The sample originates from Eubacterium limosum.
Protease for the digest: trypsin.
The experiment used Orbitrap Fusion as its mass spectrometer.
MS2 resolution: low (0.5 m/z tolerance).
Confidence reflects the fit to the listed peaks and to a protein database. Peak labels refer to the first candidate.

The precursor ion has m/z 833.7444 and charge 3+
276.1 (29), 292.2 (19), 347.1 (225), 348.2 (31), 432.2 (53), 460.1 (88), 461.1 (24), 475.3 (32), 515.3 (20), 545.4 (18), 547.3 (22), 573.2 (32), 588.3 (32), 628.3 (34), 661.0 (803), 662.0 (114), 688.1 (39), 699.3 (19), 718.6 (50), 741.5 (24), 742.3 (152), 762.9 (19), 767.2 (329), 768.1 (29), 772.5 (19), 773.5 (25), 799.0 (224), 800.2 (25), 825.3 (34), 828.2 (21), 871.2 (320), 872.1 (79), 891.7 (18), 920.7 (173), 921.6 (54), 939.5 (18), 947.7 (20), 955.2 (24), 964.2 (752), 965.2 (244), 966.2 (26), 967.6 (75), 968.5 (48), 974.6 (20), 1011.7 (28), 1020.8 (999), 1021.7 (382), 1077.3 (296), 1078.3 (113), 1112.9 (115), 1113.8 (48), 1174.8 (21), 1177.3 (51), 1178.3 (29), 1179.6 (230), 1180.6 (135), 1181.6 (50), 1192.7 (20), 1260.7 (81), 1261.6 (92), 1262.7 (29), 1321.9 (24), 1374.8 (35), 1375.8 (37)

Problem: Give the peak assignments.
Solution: [(547.3, "y5"), (773.5, "y7 +LI"), (661.0, "y11++"), (767.2, "y13++ +PD"), (871.2, "y15++ +AH"), (964.2, "y17++ +SV"), (1020.8, "y18++ +I"), (460.1, "b4"), (573.2, "b5 +I"), (967.6, "b9"), (1179.6, "b11 +PD"), (1177.3, "b21++"), (347.1, "y3 or b3"), (920.7, "y16++ or b16++"), (1077.3, "y19++ or b19++"), (1112.9, "y20++ or b20++"), (461.1, "b4 13C"), (968.5, "b9 13C"), (1180.6, "b11 13C")]

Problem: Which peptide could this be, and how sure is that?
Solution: C[+57.0215]DAIISVAHPDFRDELIAEAEK
Probability correct: 0.99

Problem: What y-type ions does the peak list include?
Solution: y5, y7, y11, y13, y15, y17 and y18.

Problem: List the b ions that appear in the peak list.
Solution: b4, b5, b9, b11 and b21.